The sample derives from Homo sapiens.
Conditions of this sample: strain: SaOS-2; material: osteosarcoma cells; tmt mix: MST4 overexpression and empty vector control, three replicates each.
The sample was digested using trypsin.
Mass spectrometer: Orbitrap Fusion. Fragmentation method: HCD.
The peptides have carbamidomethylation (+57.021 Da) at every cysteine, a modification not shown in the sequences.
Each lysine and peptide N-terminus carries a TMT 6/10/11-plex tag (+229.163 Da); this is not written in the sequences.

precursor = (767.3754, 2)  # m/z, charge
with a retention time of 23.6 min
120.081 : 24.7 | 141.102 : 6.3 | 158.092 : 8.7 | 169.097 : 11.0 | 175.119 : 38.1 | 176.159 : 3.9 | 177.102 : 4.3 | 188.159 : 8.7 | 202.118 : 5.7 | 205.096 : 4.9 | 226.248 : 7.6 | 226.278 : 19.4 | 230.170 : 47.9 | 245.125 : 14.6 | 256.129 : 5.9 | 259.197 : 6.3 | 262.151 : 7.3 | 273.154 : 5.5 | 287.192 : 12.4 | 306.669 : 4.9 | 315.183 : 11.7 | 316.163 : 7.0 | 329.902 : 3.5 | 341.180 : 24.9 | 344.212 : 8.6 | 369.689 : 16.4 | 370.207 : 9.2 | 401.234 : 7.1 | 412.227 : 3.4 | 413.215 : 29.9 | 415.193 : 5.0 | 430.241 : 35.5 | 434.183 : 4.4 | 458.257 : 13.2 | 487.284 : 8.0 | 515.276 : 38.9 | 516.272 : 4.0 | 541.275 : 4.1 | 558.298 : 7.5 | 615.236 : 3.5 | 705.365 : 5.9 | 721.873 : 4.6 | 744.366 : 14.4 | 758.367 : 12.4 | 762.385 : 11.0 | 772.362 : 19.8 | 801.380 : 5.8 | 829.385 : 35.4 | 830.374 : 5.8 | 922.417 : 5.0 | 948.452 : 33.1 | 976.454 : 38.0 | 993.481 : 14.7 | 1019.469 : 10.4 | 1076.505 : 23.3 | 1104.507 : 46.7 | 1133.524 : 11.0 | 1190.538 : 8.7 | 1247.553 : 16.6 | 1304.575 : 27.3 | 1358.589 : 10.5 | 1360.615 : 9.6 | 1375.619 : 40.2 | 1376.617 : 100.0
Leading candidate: GGGGGPCGFQPASR
Match confidence: 0.99
Molecular formula: C61[13C]4H101N20[15N]O20S | Calculated mass: 1532.7357 Da | Error: +0.4 ppm | Matched intensity: 66% | Backbone bonds with an ion: 12 of 13 | Order taken from the database: P11-A12
Peak annotations:
120.081 : 24.7 "imm F" | 141.102 : 6.3 "int. PA-CO" | 158.092 : 8.7 "y1-NH3" | 169.097 : 11.0 "int. PA" | 175.119 : 38.1 "y1" | 176.159 : 3.9 "n/a" | 177.102 : 4.3 "int. GF-CO" | 188.159 : 8.7 "n/a" | 202.118 : 5.7 "n/a" | 205.096 : 4.9 "int. GF" | 226.248 : 7.6 "n/a" | 226.278 : 19.4 "n/a" | 230.170 : 47.9 "intact tag" | 245.125 : 14.6 "y2-NH3" | 256.129 : 5.9 "int. PAS" | 259.197 : 6.3 "a1" | 262.151 : 7.3 "y2" | 273.154 : 5.5 "n/a" | 287.192 : 12.4 "b1" | 306.669 : 4.9 "n/a" | 315.183 : 11.7 "y3-H2O" | 316.163 : 7.0 "y3-NH3" | 329.902 : 3.5 "n/a" | 341.180 : 24.9 "n/a" | 344.212 : 8.6 "b2" | 369.689 : 16.4 "n/a" | 370.207 : 9.2 "n/a" | 401.234 : 7.1 "b3" | 412.227 : 3.4 "y4-H2O" | 413.215 : 29.9 "y4-NH3" | 415.193 : 5.0 "n/a" | 430.241 : 35.5 "y4" | 434.183 : 4.4 "n/a" | 458.257 : 13.2 "b4" | 487.284 : 8.0 "a5" | 515.276 : 38.9 "b5" | 516.272 : 4.0 "n/a" | 541.275 : 4.1 "y5-NH3" | 558.298 : 7.5 "y5" | 615.236 : 3.5 "n/a" | 705.365 : 5.9 "y6" | 721.873 : 4.6 "n/a" | 744.366 : 14.4 "y7-H2O" | 758.367 : 12.4 "p-H2O++" | 762.385 : 11.0 "y7" | 772.362 : 19.8 "b7" | 801.380 : 5.8 "n/a" | 829.385 : 35.4 "b8" | 830.374 : 5.8 "n/a" | 922.417 : 5.0 "y8" | 948.452 : 33.1 "a9" | 976.454 : 38.0 "b9" | 993.481 : 14.7 "n/a" | 1019.469 : 10.4 "y9" | 1076.505 : 23.3 "y10" | 1104.507 : 46.7 "b10" | 1133.524 : 11.0 "y11" | 1190.538 : 8.7 "y12" | 1247.553 : 16.6 "y13" | 1304.575 : 27.3 "n/a" | 1358.589 : 10.5 "n/a" | 1360.615 : 9.6 "n/a" | 1375.619 : 40.2 "n/a" | 1376.617 : 100.0 "n/a"